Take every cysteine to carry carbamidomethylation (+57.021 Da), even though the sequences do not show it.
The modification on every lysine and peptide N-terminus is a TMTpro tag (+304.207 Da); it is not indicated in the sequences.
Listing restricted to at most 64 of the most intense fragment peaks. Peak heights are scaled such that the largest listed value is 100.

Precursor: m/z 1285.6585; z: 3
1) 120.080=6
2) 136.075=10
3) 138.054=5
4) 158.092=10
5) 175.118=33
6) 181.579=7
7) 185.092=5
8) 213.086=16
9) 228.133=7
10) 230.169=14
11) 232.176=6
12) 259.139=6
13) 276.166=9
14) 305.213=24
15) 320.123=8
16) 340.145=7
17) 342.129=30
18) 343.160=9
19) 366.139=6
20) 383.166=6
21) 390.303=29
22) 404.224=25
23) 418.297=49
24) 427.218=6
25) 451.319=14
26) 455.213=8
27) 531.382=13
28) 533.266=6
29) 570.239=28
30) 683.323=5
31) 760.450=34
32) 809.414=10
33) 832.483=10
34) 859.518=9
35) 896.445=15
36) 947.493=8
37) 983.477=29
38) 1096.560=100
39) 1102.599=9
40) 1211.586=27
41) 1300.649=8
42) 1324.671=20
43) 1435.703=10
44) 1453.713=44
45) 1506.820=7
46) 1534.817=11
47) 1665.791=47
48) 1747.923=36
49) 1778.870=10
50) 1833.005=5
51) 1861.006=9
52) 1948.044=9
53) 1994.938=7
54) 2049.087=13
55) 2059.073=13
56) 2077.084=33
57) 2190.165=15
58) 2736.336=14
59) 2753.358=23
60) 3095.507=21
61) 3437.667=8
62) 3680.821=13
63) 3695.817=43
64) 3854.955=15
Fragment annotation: 120.080 = imm. F, 136.075 = imm. Y, 158.092 = y1-17, 175.118 = y1, 185.092 = internal PD-28, 213.086 = internal PD, 228.133 = internal LN, 259.139 = y2-17, 276.166 = y2, 305.213 = whole tag, 342.129 = internal PDE, 343.160 = internal LND, 390.303 = a1, 404.224 = y3, 418.297 = b1, 427.218 = internal SELP, 455.213 = internal ELPD, 531.382 = b2, 533.266 = y4, 570.239 = internal PDEID, 683.323 = internal PDEIDI, 760.450 = b4, 809.414 = y6, 859.518 = b5, 896.445 = y7, 983.477 = y8, 1096.560 = y9, 1102.599 = b7, 1211.586 = y10, 1324.671 = y11, 1435.703 = y12-18, 1453.713 = y12, 1506.820 = a10, 1534.817 = b10, 1665.791 = y14, 1747.923 = b12, 1778.870 = y15, 1833.005 = a13, 1861.006 = b13, 1948.044 = b14, 1994.938 = y17, 2049.087 = a15, 2059.073 = b15-18, 2077.084 = b15, 2190.165 = b16, 2736.336 = y23-17, 2753.358 = y23, 3095.507 = y26, 3437.667 = y29, 3680.821 = b29, 3854.955 = precursor
Candidates, best first:
- ILNDVQDRFEVNISELPDEIDISSYIEQTR | 0.99
Mass error: -0.2 ppm
Backbone bonds with an ion: 22 of 29
Protein match: Spliceosome RNA helicase Ddx39b (Ddx39b, Q9Z1N5)
Residues: 399-428
Taxon: Mus musculus

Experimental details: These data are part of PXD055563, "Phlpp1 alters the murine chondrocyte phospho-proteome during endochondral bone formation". In terms of species, the sample is from Mus musculus. The peptides result from digestion with trypsin. Which instrument? Orbitrap Fusion Lumos.